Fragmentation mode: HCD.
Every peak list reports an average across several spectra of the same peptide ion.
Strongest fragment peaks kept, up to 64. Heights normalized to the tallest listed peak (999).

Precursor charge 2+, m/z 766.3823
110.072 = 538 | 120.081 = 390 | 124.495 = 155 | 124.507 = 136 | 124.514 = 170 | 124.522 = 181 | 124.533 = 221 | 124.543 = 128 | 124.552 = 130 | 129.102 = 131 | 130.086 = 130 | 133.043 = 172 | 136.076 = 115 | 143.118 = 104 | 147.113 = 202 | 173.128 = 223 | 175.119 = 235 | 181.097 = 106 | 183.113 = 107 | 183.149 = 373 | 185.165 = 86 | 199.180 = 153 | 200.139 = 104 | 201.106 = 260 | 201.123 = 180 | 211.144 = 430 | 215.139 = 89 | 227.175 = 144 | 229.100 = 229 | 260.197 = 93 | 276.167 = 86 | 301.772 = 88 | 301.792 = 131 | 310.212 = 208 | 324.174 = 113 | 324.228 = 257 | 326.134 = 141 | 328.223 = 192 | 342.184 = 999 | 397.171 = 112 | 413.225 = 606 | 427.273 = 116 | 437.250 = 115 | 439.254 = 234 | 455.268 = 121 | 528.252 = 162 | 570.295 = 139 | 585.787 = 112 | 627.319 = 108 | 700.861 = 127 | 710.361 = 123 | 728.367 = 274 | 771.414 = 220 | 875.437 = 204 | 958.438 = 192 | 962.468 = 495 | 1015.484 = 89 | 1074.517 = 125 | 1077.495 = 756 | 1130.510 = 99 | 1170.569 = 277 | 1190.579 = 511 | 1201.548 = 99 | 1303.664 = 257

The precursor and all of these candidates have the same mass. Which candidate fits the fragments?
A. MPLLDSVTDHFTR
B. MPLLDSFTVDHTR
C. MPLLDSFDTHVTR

The answer is B.

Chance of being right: 99%
Peaks accounted for: 342.184 = b3; 1077.495 = y9; 413.225 = y3; 110.072 = imm. H; 1190.579 = y10; 962.468 = y8; 211.144 = int(PL); 120.081 = imm. F; 183.149 = int(PL-28); 728.367 = y6; 201.106 = a2; 324.228 = int(PLL); 1303.664 = y11; 175.119 = y1; 439.254 = int(PLLD); 229.100 = b2; 173.128 = int(TV-28); 875.437 = y7; 201.123 = int(TV); 528.252 = y4; 199.180 = int(LL-28); 227.175 = int(LL); 570.295 = b5; 700.861 = y12(2+); 710.361 = y6-18; 455.268 = b4; 427.273 = a4; 324.174 = b3-18; 627.319 = y5; 183.113 = int(TV-18); 276.167 = y2